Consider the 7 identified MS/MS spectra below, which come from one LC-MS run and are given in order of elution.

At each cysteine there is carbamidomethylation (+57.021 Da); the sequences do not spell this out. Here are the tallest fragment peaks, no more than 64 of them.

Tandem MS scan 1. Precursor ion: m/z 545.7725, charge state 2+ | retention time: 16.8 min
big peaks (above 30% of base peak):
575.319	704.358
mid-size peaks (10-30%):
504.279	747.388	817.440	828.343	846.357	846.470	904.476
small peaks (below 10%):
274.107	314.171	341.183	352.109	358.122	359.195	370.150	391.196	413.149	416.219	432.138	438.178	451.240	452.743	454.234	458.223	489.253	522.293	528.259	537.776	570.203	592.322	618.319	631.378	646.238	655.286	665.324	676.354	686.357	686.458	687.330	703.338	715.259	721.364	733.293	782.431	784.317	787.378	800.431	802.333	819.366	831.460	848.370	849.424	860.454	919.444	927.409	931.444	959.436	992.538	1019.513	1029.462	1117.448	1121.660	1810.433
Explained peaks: 391.20 [y3], 504.28 [y4], 575.32 [y5], 704.36 [y6], 817.44 [y7], 904.48 [y8], 452.74 [y8^2], 1019.51 [y9], 274.11 [b3], 686.36 [y6-18], 687.33 [y6-17], 800.43 [y7-17], 314.17 [internal LEA]
Call: ADSLEAIESR
Estimated confidence: firm
Molecular formula: C44H75N13O19; Calculated mass: 1089.5302 Da; Explained intensity: 49%

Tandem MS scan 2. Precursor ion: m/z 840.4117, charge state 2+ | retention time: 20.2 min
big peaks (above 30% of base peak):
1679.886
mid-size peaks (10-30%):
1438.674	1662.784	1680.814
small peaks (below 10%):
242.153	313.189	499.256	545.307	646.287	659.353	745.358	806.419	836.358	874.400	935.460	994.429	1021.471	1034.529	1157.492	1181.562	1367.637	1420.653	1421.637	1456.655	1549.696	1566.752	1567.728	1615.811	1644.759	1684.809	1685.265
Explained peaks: 545.31 [y5], 659.35 [y6], 806.42 [y7], 935.46 [y8], 1034.53 [y9], 1181.56 [y10], 1367.64 [y12], 1438.67 [y13], 1566.75 [y14], 242.15 [b2], 313.19 [b3], 499.26 [b5], 646.29 [b6], 745.36 [b7], 874.40 [b8], 1021.47 [b9], 1420.65 [y13-18], 1421.64 [y13-17], 1549.70 [y14-17]
Call: IQAGEM[+15.9949]VEFNNGNIK
Estimated confidence: firm
Molecular formula: C71H114N20O25S; Calculated mass: 1678.7985 Da; Explained intensity: 34%

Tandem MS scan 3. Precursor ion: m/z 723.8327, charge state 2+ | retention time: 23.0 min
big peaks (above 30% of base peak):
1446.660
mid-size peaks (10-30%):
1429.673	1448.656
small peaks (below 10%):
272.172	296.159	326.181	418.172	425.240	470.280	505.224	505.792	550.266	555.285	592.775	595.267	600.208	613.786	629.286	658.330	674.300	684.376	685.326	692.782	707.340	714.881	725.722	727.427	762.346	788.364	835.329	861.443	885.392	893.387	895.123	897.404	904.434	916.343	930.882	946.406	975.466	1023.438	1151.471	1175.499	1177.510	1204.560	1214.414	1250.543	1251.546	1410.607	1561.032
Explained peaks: 272.17 [y2], 550.27 [y4], 762.35 [y6], 893.39 [y7], 1151.47 [y9], 1250.54 [y10], 674.30 [y11^2], 425.24 [b4], 685.33 [b6], 897.40 [b8], 1175.50 [b10], 1446.66 [parent]
Call: VPVEEMPDYDPR
Estimated confidence: firm
Molecular formula: C63H95N15O22S; Calculated mass: 1445.6497 Da; Explained intensity: 62%

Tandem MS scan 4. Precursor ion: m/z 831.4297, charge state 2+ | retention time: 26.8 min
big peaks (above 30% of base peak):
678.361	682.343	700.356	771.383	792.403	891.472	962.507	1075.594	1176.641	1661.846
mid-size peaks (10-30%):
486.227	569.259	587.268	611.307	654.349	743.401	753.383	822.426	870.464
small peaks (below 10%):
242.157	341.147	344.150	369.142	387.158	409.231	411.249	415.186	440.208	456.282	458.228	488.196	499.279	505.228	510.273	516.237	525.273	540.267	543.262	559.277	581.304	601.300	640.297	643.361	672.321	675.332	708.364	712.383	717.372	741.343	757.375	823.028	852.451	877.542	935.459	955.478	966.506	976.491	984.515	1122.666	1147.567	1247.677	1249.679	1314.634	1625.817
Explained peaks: 510.27 [y4], 581.30 [y5], 678.36 [y6], 792.40 [y7], 891.47 [y8], 962.51 [y9], 1075.59 [y10], 1176.64 [y11], 1247.68 [y12], 717.37 [y14^2], 344.15 [b3], 415.19 [b4], 486.23 [b5], 587.27 [b6], 700.36 [b7], 771.38 [b8], 870.46 [b9], 984.52 [b10], 708.36 [y14-18^2], 569.26 [b6-18], 682.34 [b7-18], 753.38 [b8-18], 852.45 [b9-18], 966.51 [b10-18], 458.23 [a5], 559.28 [a6], 743.40 [a8], 822.43 [parent-18^2], 1661.85 [parent]
Call: VEDAATLAVNPATAYR
Estimated confidence: firm
Molecular formula: C72H116N20O25; Calculated mass: 1660.8420 Da; Explained intensity: 85%

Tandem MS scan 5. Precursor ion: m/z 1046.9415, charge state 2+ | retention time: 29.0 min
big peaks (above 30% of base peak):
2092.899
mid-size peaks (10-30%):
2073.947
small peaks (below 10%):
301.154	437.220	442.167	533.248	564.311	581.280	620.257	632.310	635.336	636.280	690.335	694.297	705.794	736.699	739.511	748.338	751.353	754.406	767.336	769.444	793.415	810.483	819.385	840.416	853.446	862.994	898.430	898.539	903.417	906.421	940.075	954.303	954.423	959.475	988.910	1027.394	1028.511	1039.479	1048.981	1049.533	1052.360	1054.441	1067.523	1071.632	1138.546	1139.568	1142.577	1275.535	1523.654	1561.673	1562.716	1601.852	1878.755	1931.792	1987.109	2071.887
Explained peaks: 690.34 [y6], 819.39 [y7], 1039.48 [y9], 1878.76 [y16], 533.25 [b5], 632.31 [b6], 1054.44 [b9], 2092.90 [parent]
Call: TLGTCVCFDGYEGVACQR
Estimated confidence: good
Molecular formula: C86H133N25O30S3; Calculated mass: 2091.8812 Da; Explained intensity: 52%

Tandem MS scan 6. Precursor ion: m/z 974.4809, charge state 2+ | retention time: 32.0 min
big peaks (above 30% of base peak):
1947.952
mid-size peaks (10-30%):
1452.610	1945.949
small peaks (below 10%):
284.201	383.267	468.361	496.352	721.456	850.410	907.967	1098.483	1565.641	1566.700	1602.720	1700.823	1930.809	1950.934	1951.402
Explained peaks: 1452.61 [y11], 284.20 [b3], 383.27 [b4], 496.35 [b5], 721.46 [b7], 1947.95 [parent]
Call: LLGVLPQEDCFNCQVR
Estimated confidence: good
Molecular formula: C83H134N24O26S2; Calculated mass: 1946.9343 Da; Explained intensity: 77%

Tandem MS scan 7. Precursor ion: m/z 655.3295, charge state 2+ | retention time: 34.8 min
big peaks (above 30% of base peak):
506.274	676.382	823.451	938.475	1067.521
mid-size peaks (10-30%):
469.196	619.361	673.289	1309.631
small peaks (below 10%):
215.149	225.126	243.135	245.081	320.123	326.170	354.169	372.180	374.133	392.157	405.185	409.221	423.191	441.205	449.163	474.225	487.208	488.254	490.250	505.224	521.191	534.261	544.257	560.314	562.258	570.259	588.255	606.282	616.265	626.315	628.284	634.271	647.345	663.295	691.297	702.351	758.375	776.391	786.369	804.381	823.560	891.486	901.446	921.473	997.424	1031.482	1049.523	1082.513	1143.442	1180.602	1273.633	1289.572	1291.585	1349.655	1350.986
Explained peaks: 409.22 [y3], 506.27 [y4], 619.36 [y5], 676.38 [y6], 823.45 [y7], 938.48 [y8], 1067.52 [y9], 534.26 [y9^2], 1180.60 [y10], 243.14 [b2], 372.18 [b3], 487.21 [b4], 634.27 [b5], 691.30 [b6], 804.38 [b7], 901.45 [b8], 1049.52 [y9-18], 225.13 [b2-18], 354.17 [b3-18], 469.20 [b4-18], 616.27 [b5-18], 673.29 [b6-18], 786.37 [b7-18], 606.28 [a5], 776.39 [a7], 320.12 [internal DFG]
Call: ELEDFGLPFSR
Estimated confidence: firm
Molecular formula: C60H88N14O19; Calculated mass: 1308.6350 Da; Explained intensity: 80%

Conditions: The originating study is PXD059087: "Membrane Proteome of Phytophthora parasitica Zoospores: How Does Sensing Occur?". The sample originates from Phytophthora nicotianae. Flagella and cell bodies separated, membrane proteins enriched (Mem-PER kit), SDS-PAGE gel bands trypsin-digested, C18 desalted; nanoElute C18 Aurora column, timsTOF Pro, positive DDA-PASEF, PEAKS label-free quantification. Conditions of this sample: material: zoospore flagella membrane fraction; time: zoospore stage; medium: V8 liquid medium, then 2% water agar for 7 days, zoospores released in water; extract: membrane-enriched (Mem-PER), SDS-PAGE gel band in-gel tryptic digest. Enzymatic digestion was performed using trypsin. Analysis was carried out on timsTOF Pro.